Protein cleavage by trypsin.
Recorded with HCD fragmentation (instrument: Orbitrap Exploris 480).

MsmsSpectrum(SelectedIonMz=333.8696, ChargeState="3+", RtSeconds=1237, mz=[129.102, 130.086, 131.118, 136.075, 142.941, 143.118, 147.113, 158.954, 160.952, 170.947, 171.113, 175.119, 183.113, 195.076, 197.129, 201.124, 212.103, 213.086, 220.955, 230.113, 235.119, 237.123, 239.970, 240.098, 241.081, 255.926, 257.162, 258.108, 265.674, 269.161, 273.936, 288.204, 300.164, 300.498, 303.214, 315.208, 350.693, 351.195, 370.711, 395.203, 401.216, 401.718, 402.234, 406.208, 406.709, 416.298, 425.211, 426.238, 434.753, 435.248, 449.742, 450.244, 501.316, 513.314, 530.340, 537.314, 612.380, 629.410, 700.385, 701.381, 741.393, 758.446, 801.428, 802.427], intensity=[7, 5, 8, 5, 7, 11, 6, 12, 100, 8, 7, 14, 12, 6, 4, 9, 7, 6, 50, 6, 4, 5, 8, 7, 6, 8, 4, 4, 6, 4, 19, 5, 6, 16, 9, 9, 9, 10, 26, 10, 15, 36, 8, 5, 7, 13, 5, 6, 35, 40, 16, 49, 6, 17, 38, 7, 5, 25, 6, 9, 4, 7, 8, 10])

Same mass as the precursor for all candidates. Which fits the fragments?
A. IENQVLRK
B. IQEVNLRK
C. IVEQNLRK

Choose B, IQEVNLRK.

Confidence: 0.99
Peak assignments: 147.113 y1; 303.214 y2; 416.298 y3; 530.340 y4; 265.674 y4^2; 629.410 y5; 315.208 y5^2; 758.446 y6; 129.102 y1-H2O; 130.086 y1-NH3; 513.314 y4-NH3; 257.162 y4-NH3^2; 612.380 y5-NH3; 434.753 y7-H2O^2; 435.248 y7-NH3^2